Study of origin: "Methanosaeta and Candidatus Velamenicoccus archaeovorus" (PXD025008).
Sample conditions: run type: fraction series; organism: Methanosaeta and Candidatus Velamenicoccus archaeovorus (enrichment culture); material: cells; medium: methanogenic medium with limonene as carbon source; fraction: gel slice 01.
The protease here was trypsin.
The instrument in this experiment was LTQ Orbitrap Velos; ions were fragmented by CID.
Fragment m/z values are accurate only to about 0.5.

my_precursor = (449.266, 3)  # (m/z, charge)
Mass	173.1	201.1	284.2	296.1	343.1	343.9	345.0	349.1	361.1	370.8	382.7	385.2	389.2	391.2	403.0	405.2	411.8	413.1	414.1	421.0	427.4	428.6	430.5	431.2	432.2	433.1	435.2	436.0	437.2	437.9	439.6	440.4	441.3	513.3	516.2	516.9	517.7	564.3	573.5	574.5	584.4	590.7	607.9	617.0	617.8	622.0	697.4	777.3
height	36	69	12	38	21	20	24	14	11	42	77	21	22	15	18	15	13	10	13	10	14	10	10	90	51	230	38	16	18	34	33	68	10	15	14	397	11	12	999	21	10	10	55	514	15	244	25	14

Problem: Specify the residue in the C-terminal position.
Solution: That is arginine (R).

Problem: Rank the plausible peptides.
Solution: LSIYEGGLKPIR (high, 99%)

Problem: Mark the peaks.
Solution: 385.2 y3+; 370.8 y7++; 435.2 y8++; 516.9 y9++; 345.0 y9+++; 573.5 y10++; 382.7 y10+++; 617.0 y11++; 201.1 b2+; 607.9 y11-H2O++; 296.1 b3-H2O+; 173.1 a2+

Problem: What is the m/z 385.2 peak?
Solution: Ion: y3+. m/z: 385.2. Corresponds to the last 3 residues (PIR), charge 1+.

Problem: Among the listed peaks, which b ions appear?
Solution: b2.

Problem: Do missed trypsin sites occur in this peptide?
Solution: No missed sites.

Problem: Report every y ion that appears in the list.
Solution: y3, y7, y8, y9, y10 and y11.